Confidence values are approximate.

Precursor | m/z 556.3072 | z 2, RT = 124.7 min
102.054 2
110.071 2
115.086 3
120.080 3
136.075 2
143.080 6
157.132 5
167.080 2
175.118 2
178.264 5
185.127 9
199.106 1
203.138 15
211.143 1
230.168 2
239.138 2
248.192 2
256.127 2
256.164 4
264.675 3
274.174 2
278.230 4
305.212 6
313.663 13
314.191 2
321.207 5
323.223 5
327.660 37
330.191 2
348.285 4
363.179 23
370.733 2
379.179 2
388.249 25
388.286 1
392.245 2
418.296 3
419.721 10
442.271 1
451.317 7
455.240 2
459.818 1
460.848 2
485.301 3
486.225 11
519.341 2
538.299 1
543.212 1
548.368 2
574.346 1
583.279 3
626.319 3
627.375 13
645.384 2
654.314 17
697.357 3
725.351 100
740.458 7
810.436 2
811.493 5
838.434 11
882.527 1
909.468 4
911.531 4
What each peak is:
y2 +AL	203.138
y3 +A	274.174
b1 +[TMTpro]-T[Phospho]	486.225
b2 +P	583.279
b3 +A	654.314
b4 +A	725.351
b5 +L	838.434
b6 +A	909.468
y2-H2O	185.127
y3-H2O	256.164
b2-H3PO4	485.301
b4-H3PO4	627.375
b5-H3PO4	740.458
b6-H3PO4	811.493
b7-H3PO4	882.527
a3	626.319
a4	697.357
a5	810.436
int(AA-CO)	115.086
int(AA)	143.080
whole tag	305.212
ID: [TMTpro]-T[Phospho]PAALAAL (prob. 99%)
Mods: a TMTpro tag on the N-terminus and phosphorylation on T1
Calculated mass: 1110.6011 Da
Mass error: -1.1 ppm
Cleavages seen: 6 of 7
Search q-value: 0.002
Observed mass: 1110.600 Da

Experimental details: Conditions of this sample: fraction: 6. Peptides were produced with trypsin as the protease. The technique used to fragment the peptides was HCD.